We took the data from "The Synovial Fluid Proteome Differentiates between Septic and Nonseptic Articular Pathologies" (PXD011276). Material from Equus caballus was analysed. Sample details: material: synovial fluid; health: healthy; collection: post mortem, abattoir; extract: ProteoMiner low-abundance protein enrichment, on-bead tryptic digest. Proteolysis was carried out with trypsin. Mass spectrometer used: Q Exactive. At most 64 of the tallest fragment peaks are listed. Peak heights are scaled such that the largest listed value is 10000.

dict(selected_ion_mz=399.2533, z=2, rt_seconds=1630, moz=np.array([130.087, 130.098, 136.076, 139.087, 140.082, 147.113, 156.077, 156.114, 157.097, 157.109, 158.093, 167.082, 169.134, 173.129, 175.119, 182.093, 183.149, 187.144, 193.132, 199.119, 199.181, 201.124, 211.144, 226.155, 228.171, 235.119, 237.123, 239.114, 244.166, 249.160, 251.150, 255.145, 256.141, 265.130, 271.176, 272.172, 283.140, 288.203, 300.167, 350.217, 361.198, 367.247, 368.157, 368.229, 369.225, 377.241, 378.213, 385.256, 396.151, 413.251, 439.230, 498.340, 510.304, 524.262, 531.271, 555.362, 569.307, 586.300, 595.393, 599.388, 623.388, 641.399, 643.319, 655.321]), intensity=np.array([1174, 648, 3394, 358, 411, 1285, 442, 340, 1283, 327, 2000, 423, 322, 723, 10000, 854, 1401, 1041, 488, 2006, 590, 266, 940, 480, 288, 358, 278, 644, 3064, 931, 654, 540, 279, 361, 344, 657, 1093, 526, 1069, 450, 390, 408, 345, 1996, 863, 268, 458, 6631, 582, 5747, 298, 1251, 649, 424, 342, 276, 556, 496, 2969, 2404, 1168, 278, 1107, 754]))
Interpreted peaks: y1 175.12 | y2 288.20 | y3 385.26 | y4 498.34 | y5 555.36 | b3 300.17 | b4 413.25 | b5 510.30 | b6 623.39 | y1-H2O 157.11 | y1-NH3 158.09 | y2-NH3 271.18 | y3-H2O 367.25 | y3-NH3 368.23 | b3-NH3 283.14 | a3 272.17 | a6 595.39 | int(IP-CO) 183.15 | int(IP) 211.14
Assignment: NKGIPLR
Confidence: 0.65
Close rivals: KGNLPIR (confidence 0.30)
Measured neutral mass: 796.492 Da